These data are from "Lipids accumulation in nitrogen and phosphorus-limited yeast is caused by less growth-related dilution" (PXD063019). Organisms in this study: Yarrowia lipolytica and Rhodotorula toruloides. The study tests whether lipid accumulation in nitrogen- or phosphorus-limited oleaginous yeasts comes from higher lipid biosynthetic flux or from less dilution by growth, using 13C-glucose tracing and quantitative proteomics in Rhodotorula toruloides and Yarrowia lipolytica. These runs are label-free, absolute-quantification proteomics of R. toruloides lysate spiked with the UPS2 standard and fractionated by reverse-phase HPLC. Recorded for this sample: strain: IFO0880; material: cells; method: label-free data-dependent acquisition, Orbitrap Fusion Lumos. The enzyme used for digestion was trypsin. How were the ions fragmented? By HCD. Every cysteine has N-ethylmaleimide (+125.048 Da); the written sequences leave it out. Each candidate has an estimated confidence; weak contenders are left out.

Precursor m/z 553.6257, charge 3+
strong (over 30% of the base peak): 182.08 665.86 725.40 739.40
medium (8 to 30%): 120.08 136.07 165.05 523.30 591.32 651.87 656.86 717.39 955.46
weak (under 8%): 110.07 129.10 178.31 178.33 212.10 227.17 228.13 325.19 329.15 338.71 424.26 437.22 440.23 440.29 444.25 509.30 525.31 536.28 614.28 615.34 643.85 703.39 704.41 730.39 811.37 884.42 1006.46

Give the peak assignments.
182.08 is y1 +Y, 329.15 is y2 +F, 614.28 is y5 +PST, 884.42 is y7 +NR, 955.46 is y8 +A, 444.25 is b4, 591.32 is b5 +F, 704.41 is b6 +L, 523.30 is b9++ +ANR, 615.34 is b11++ +PS, 665.86 is b12++ +T, 739.40 is b13++ +F, 656.86 is b12-H2O++, 730.39 is b13-H2O++, 120.08 is Imm-F, 136.07 is Imm-Y

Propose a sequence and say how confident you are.
SRSLFLANRPSTFY
Estimated confidence: 99%
Lower-ranked matches: none found

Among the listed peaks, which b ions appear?
b4, b5, b6, b9, b11, b12 and b13.

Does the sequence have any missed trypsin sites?
1: after R2.

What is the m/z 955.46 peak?
You are looking at y8 at m/z 955.46, which corresponds to the last 8 residues (ANRPSTFY), charge 1+.